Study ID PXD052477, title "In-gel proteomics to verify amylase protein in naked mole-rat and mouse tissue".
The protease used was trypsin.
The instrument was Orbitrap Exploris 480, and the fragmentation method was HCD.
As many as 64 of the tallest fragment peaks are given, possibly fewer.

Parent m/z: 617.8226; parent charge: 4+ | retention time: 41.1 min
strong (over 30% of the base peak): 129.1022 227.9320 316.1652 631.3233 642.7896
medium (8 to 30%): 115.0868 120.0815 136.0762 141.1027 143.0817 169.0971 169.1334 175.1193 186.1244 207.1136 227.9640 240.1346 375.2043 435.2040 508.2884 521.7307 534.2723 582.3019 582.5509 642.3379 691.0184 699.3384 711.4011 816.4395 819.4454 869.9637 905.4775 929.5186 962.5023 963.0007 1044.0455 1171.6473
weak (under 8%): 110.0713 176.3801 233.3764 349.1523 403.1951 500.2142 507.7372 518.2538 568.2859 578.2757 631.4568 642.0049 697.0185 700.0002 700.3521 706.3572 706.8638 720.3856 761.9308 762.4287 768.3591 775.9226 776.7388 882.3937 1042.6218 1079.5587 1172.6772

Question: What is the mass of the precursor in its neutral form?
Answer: That works out to 2467.261 Da: (m/z − 1.00728) × 4.

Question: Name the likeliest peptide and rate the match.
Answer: AAPAAYNATDTHLEILGKPVMER, probability 0.99

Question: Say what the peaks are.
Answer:
mz,ion
175.12,y1
435.20,y3
534.27,y4
631.32,y5
316.17,y5²⁺
816.44,y7
929.52,y8
1042.62,y9
1171.65,y10
711.40,y12²⁺
761.93,y13²⁺
508.29,y13³⁺
819.45,y14²⁺
869.96,y15²⁺
905.48,y16²⁺
962.50,y17²⁺
642.00,y17³⁺
1044.05,y18²⁺
1079.56,y19²⁺
582.30,y21⁴⁺
143.08,b2
240.13,b3
115.09,a2
141.10,internal AP-CO
169.10,internal AP
186.12,internal GK
349.15,internal AYN
403.20,internal PAAY
110.07,imm H
136.08,imm Y
582.55,y21⁴⁺ isotope
642.34,y17³⁺ isotope
762.43,y13²⁺ isotope
963.00,y17²⁺ isotope